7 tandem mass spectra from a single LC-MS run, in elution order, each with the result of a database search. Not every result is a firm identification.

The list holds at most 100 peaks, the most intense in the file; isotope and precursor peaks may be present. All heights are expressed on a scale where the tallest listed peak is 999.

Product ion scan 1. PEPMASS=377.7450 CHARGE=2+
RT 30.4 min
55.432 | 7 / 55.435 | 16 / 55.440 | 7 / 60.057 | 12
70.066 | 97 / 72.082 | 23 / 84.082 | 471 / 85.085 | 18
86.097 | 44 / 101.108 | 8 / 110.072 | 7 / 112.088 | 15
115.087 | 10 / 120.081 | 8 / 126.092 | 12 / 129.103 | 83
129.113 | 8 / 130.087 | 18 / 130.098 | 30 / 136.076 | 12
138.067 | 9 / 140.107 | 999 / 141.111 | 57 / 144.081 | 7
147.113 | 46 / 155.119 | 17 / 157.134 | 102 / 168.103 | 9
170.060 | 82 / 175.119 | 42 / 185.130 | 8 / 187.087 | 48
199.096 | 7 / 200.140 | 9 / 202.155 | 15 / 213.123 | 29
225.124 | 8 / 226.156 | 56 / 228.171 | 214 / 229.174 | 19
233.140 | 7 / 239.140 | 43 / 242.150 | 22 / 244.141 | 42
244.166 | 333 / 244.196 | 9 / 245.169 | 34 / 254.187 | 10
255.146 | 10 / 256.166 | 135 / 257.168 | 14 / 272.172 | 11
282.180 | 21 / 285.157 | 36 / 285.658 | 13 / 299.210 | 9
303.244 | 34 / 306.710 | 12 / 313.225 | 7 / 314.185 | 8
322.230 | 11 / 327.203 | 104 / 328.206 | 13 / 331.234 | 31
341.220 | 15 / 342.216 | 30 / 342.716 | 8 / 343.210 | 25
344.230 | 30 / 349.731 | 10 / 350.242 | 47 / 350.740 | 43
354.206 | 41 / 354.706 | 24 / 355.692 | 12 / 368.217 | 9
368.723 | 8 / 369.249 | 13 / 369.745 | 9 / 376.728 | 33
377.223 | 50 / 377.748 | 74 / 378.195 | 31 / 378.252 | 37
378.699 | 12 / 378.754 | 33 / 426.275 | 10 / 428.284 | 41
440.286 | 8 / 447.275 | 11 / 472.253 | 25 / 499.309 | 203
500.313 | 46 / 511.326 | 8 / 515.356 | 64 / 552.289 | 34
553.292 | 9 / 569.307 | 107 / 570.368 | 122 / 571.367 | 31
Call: no confident match

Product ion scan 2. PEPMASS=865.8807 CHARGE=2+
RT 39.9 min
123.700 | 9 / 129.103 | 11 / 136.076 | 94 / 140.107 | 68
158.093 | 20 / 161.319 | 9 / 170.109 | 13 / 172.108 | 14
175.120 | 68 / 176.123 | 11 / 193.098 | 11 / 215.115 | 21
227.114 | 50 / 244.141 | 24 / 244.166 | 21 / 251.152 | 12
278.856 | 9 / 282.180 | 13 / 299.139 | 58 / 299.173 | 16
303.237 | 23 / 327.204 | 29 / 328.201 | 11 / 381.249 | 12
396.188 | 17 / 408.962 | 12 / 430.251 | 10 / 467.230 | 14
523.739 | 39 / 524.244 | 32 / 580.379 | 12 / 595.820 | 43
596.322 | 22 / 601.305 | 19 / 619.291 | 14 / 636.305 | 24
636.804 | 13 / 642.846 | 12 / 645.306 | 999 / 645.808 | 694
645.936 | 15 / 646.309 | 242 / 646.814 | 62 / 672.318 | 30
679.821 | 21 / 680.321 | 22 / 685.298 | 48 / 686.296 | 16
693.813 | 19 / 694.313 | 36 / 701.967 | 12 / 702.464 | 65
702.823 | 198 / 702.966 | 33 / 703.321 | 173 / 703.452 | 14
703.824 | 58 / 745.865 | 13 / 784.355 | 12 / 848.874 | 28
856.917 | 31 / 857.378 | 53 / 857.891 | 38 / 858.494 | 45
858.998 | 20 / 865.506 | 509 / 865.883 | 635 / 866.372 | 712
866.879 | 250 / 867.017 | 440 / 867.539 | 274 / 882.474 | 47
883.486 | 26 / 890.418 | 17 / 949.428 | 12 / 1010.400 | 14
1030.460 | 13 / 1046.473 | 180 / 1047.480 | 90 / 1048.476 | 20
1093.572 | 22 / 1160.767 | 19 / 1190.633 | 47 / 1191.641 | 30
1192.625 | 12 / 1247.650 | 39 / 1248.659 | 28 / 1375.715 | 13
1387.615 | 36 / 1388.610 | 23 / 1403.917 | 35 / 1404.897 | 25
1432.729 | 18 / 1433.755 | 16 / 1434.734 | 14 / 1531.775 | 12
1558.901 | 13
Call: no peptide assigned

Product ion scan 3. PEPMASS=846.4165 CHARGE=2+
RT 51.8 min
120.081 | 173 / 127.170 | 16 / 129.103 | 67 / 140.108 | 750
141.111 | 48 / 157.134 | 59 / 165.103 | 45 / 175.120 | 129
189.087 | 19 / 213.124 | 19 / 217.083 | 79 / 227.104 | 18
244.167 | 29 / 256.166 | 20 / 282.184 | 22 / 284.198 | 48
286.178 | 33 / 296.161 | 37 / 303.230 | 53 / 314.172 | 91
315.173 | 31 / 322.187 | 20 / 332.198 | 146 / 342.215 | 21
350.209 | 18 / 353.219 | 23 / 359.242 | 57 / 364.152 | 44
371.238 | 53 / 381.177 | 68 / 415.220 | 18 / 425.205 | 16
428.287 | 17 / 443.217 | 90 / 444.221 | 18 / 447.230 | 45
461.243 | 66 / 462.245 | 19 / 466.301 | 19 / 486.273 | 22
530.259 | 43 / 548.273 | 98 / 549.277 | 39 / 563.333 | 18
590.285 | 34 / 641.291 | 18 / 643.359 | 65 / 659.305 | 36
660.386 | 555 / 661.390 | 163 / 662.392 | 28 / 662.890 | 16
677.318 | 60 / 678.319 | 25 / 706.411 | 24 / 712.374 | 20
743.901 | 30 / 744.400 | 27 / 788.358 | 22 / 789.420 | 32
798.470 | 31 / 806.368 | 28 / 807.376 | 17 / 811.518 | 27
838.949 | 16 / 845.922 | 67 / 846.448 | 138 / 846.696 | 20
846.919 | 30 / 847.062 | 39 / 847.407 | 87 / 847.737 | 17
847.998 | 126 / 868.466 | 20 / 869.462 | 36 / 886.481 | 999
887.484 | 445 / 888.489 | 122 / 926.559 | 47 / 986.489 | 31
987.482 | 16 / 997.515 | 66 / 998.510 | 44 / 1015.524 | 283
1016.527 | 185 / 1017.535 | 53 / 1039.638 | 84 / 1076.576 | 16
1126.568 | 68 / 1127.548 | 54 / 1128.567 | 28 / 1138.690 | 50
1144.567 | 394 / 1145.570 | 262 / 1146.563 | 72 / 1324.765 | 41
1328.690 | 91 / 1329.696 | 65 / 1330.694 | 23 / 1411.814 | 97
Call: none found

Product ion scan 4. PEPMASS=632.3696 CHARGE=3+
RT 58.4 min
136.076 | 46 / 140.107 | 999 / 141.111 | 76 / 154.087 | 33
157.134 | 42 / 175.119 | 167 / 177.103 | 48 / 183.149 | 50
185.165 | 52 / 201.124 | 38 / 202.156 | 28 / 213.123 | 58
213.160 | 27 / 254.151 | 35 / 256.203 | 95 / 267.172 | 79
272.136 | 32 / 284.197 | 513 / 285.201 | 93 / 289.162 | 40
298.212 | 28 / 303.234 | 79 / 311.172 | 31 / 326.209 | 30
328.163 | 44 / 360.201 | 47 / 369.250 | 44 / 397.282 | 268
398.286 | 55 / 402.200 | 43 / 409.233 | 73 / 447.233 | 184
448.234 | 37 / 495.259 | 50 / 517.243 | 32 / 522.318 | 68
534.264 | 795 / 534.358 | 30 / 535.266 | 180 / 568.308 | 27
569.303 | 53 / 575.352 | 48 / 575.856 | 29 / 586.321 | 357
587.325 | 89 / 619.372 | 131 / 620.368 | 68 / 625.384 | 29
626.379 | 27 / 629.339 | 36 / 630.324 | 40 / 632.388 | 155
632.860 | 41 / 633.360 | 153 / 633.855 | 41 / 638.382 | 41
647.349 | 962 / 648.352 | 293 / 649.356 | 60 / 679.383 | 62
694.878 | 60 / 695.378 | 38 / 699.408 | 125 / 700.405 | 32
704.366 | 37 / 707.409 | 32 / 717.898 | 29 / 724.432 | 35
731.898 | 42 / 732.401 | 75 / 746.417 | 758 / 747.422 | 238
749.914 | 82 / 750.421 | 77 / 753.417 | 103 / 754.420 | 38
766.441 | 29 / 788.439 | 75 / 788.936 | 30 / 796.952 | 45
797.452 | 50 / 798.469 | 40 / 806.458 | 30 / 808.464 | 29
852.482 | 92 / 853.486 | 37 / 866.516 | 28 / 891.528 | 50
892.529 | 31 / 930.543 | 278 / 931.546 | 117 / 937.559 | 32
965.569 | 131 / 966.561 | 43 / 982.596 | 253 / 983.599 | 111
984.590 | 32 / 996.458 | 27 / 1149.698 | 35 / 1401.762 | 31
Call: unassigned

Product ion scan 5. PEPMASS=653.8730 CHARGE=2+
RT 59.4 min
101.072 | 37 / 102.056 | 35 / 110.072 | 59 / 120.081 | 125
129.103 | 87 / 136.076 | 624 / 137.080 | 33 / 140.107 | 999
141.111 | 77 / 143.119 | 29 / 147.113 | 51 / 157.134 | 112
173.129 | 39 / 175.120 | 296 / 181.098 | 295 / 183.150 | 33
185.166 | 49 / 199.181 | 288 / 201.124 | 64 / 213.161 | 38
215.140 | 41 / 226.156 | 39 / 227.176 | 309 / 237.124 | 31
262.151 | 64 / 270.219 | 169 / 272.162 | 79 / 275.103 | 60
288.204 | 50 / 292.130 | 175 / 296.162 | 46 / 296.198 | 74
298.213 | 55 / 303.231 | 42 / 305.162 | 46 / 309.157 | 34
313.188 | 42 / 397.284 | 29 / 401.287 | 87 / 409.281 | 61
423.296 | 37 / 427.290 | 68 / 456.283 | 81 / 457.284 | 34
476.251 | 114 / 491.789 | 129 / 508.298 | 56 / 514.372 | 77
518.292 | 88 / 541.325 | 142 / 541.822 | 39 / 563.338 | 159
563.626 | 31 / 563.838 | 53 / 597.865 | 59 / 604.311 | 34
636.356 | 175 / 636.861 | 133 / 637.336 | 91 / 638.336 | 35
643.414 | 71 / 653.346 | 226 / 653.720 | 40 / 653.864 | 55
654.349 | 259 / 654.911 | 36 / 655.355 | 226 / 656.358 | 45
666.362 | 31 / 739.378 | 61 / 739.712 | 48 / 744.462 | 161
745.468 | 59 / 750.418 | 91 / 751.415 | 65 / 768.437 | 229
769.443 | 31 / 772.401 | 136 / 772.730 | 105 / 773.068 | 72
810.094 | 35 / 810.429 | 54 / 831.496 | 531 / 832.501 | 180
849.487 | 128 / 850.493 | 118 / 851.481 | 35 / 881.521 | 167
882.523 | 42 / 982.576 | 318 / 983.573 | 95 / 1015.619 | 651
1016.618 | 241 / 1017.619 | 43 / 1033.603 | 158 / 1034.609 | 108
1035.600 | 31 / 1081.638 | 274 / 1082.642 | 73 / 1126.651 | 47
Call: unassigned
A peptide near this m/z would explain some peaks: ILVTLLHTLER (2+), giving y1 175.120, b2 227.176, b4 427.290, y4 518.292, y5 655.355, y6 768.437, y7 881.521, y9 1081.638

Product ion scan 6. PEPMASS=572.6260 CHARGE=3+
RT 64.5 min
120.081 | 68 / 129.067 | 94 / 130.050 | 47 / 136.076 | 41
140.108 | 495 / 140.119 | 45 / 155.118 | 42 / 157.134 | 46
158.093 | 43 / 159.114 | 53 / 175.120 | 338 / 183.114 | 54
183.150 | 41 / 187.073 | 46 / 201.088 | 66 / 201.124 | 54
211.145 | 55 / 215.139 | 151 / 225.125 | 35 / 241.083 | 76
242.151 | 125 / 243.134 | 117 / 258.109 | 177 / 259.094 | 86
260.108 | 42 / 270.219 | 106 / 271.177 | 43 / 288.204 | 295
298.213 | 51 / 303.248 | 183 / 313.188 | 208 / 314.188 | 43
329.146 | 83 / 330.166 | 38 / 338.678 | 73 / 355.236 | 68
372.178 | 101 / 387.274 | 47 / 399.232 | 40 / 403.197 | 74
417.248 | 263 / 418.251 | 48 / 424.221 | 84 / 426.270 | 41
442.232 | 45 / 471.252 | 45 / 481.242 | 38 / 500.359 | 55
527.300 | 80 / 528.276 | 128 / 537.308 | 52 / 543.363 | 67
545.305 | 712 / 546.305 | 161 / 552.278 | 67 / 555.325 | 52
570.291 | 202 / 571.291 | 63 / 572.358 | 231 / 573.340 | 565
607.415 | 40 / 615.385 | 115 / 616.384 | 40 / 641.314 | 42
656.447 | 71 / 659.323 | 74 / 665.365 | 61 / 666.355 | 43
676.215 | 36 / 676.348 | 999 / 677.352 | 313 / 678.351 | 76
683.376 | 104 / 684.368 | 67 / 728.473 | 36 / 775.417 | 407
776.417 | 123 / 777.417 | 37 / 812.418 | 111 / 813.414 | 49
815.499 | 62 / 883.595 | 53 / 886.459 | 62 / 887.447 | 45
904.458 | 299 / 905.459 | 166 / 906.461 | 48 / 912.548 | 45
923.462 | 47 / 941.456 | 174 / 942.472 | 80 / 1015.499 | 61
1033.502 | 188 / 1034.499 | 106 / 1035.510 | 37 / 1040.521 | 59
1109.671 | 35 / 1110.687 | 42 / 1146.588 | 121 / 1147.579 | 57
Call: unassigned

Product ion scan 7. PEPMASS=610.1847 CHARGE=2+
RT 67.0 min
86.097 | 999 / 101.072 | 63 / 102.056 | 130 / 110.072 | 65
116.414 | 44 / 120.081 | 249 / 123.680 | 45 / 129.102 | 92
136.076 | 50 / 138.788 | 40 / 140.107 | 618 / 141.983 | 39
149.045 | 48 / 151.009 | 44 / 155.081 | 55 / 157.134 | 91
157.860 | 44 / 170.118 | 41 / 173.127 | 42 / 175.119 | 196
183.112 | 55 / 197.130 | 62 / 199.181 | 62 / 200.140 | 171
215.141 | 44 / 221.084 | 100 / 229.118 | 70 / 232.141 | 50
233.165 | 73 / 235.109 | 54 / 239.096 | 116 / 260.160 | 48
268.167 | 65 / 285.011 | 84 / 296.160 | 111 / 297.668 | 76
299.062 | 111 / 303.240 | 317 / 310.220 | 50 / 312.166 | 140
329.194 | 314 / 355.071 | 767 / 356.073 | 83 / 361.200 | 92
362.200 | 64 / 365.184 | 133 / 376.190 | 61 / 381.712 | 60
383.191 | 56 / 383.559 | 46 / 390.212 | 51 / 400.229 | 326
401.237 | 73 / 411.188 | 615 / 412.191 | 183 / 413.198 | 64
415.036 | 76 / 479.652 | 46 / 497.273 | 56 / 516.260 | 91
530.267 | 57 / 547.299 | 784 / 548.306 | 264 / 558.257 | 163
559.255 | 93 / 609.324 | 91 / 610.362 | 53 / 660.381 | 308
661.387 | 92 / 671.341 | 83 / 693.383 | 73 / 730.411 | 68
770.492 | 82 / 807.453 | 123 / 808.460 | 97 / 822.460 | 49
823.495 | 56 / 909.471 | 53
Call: unidentified

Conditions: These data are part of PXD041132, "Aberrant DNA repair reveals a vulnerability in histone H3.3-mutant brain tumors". Material from Homo sapiens was analysed. Conditions of this sample: strain: U2OS; material: cells (histone gel bands from total extract). enzyme=trypsin. How were the spectra acquired? On Q Exactive HF, using HCD.